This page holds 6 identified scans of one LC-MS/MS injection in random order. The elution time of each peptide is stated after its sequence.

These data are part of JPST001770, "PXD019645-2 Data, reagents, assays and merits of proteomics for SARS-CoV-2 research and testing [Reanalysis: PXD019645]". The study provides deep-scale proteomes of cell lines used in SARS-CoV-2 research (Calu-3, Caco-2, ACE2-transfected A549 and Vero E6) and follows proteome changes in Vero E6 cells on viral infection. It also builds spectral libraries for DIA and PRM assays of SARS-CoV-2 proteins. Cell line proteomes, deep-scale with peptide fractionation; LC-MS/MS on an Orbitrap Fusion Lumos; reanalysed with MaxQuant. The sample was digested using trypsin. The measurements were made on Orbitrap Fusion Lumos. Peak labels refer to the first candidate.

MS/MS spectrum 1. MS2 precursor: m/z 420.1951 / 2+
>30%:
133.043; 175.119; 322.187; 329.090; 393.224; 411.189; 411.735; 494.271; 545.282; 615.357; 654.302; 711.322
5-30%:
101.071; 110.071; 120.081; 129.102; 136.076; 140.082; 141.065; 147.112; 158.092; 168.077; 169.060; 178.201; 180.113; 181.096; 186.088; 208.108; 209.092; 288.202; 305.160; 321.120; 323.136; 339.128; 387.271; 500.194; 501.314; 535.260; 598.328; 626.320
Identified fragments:
  175.119 y1
  322.187 y2
  393.224 y3
  494.271 y4
  654.302 y5
  711.322 y6
  186.088 b2
  305.160 y2-NH3
  168.077 b2-H2O
  169.060 b2-NH3
  329.090 b3-NH3
  500.194 b5-H2O
  101.071 a1
  158.092 a2
  411.189 p-H2O++
  120.081 Imm-F
  133.043 Imm-C(cam)
Best match: QGC(+57.02)TAFR (prob. 99%)
Elution time: 4.0 minutes

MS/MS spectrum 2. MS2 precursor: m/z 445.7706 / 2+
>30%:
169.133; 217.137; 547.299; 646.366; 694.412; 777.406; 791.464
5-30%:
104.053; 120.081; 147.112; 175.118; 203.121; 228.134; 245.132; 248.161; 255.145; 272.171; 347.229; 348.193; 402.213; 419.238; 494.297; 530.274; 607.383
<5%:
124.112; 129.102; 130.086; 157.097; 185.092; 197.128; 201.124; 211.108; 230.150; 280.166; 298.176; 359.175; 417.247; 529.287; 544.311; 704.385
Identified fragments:
  147.112 y1
  248.161 y2
  347.229 y3
  494.297 y4
  607.383 y5
  694.412 y6
  791.464 y7
  197.128 b2
  544.311 b5
  129.102 y1-H2O
  130.086 y1-NH3
  230.150 y2-H2O
  169.133 a2
  280.166 int. PSL-H2O
  298.176 int. PSL
  348.193 int. SLF
  120.081 Imm-F
Best match: VPSLFVTK (prob. 99%)
Elution time: 10.4 minutes

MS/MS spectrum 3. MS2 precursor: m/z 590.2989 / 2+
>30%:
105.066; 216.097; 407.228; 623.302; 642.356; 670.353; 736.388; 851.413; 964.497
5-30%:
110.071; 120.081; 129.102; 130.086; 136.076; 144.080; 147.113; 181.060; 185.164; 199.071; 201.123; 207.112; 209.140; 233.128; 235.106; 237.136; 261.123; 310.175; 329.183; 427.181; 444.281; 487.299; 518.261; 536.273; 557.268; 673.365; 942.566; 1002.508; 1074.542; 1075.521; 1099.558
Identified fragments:
  147.113 y1
  310.175 y2
  407.228 y3
  536.273 y4
  623.302 y5
  736.388 y6
  851.413 y7
  964.497 y8
  216.097 b2
  329.183 b3
  129.102 y1-H2O
  130.086 y1-NH3
  518.261 y4-H2O
  1074.542 y9-H2O
  1075.521 y9-NH3
  199.071 b2-NH3
  427.181 b4-NH3
  201.123 int. IS
  233.128 int. PY-CO
  261.123 int. PY
  136.076 Imm-Y
Best match: SQLDISEPYK (prob. 99%)
Elution time: 8.6 minutes

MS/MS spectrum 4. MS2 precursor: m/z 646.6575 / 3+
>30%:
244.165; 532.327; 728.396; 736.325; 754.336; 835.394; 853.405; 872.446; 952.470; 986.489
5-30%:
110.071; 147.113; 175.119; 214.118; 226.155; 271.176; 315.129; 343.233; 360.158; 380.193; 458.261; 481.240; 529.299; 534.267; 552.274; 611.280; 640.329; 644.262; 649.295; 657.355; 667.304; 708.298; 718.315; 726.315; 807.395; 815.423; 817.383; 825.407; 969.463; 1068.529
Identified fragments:
  147.113 y1
  244.165 y2
  343.233 y3
  458.261 y4
  529.299 y5
  657.355 y6
  728.396 y7
  815.423 y8
  872.446 y9
  986.489 y10
  380.193 b3
  481.240 b4
  552.274 b5
  667.304 b6
  754.336 b7
  853.405 b8
  952.470 b9
  226.155 y2-H2O
  640.329 y6-NH3
  969.463 y10-NH3
  1068.529 y11-NH3
  534.267 b5-H2O
  649.295 b6-H2O
  736.325 b7-H2O
  835.394 b8-H2O
  825.407 a8
  214.118 int. VN
  315.129 int. QAD
  110.071 Imm-H
Best match: ELHTADSVVNGSAQADVPK (prob. 99%)
Elution time: 7.5 minutes

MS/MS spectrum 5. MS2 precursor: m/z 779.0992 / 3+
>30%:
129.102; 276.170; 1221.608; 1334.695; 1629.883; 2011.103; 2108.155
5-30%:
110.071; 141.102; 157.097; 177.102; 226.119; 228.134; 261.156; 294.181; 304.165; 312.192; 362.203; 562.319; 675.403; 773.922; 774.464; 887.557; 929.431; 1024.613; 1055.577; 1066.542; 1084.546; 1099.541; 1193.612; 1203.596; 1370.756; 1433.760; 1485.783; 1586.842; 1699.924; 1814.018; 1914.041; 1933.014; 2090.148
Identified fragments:
  261.156 y2
  362.203 y3
  562.319 y5
  675.403 y6
  774.464 y7
  887.557 y8
  1024.613 y9
  1370.756 y13
  1485.783 y14
  1586.842 y15
  1699.924 y16
  1914.041 y18
  2011.103 y19
  2108.155 y20
  157.097 b2
  228.134 b3
  2090.148 y20-H2O
  129.102 a2
  294.181 int. PTL-H2O
  312.192 int. PTL
  110.071 Imm-H
Best match: GVAPPTLITDSTGTHLVLTVTNK (prob. 99%)
Elution time: 13.4 minutes

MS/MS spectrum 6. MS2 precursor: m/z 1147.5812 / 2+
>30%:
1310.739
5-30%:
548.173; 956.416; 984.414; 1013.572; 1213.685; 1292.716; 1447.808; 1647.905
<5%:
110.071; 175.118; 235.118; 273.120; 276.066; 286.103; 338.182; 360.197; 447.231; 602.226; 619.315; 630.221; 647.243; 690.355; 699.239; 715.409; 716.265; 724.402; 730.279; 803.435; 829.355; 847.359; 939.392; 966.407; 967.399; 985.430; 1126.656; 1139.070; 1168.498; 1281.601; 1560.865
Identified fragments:
  175.118 y1
  360.197 y3
  447.231 y4
  619.315 y6
  690.355 y7
  803.435 y8
  1013.572 y10
  1126.656 y11
  1213.685 y12
  1310.739 y13
  1447.808 y14
  724.402 y14++
  1560.865 y15
  1647.905 y16
  276.066 b2
  548.173 b5
  647.243 b6
  847.359 b8
  984.414 b9
  1168.498 b11
  1281.601 b12
  1292.716 y13-H2O
  630.221 b6-NH3
  716.265 b7-H2O
  829.355 b8-H2O
  966.407 b9-H2O
  967.399 b9-NH3
  1139.070 p-NH3++
  235.118 int. HP
  273.120 int. TNG
  338.182 int. SLH
  110.071 Imm-H
Best match: DC(+57.02)TNGVSLHPSLPLLATASGQR (prob. 99%)
Elution time: 13.2 minutes